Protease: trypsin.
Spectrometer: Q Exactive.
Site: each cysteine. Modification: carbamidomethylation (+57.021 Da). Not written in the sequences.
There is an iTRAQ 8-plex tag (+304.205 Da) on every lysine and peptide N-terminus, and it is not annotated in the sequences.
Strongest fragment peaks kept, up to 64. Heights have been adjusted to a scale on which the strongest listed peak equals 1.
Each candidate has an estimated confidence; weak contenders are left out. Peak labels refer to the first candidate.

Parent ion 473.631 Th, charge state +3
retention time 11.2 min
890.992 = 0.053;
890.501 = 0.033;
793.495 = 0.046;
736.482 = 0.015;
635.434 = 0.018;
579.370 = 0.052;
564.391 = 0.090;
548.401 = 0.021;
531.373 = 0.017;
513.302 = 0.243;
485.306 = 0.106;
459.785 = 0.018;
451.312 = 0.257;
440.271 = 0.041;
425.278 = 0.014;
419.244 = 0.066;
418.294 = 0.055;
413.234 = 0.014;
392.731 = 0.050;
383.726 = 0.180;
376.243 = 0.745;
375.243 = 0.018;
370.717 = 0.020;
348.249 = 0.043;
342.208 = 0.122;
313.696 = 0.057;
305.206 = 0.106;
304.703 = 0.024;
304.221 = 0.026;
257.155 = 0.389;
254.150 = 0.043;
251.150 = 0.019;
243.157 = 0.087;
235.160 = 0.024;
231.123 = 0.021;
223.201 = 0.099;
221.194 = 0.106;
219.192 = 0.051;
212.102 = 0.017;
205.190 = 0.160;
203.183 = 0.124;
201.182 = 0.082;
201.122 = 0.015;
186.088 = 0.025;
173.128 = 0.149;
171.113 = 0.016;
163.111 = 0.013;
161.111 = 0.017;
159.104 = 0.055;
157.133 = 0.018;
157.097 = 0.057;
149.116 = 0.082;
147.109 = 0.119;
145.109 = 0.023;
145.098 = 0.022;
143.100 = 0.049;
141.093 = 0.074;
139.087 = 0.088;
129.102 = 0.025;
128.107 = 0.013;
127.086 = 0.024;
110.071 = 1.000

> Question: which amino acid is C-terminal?
Lysine, i.e. K.

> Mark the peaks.
y1 at 451.31 | y2 at 564.39 | y3 at 635.43 | y4 at 736.48 | y5 at 793.50 | b1 at 376.24 | b2 at 513.30 | b2++ at 257.16 | b3++ at 313.70 | b4++ at 342.21 | b5++ at 392.73 | b5-H2O++ at 383.73 | b6-H2O++ at 419.24 | a1 at 348.25 | a2 at 485.31 | internal LG at 171.11 | imm H at 110.07

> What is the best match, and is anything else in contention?
AHLGTALK
Match confidence: fairly high, 90%

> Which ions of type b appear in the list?
b1, b2, b3, b4 and b5.

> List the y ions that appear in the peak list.
y1, y2, y3, y4 and y5.

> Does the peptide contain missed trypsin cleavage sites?
It has none.

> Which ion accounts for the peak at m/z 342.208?
m/z 342.208 is labelled b4++, which refers to the first 4 residues (AHLG), charge 2+.